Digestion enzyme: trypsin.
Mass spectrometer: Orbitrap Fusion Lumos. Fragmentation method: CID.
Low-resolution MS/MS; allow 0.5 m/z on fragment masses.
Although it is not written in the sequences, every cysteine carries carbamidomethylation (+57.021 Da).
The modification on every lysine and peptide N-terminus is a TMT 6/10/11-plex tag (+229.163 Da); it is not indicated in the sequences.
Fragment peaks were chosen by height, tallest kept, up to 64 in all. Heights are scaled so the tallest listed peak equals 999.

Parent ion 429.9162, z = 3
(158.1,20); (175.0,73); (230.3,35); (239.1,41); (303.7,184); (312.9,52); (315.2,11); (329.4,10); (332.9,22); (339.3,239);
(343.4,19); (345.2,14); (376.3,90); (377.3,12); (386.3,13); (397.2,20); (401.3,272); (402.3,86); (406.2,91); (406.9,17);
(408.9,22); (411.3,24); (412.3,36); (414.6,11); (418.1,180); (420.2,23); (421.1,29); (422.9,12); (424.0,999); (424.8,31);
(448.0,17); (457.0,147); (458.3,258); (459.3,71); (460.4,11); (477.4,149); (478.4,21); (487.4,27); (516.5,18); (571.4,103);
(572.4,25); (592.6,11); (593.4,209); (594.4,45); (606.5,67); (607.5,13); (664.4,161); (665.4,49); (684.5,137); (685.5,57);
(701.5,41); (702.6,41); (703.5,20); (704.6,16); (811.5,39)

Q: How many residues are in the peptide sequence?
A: Number of residues: 7.

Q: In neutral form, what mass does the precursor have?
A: (m/z − 1.00728) × 3 = 1286.727 Da.

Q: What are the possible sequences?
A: TFDAFTK
Match confidence: 99%
Alternative assignments: none close

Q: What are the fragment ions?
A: 376.3 -> y1, 477.4 -> y2, 312.9 -> y3^2+, 593.4 -> b3, 664.4 -> b4, 332.9 -> b4^2+, 811.5 -> b5, 457.0 -> b6^2+, 606.5 -> y3-18, 339.3 -> y4-18^2+, 406.2 -> b5^2+ or y5^2+, 424.0 -> parent-18^3+, 377.3 -> y1 13C, 594.4 -> b3 13C, 607.5 -> y3-18 13C, 665.4 -> b4 13C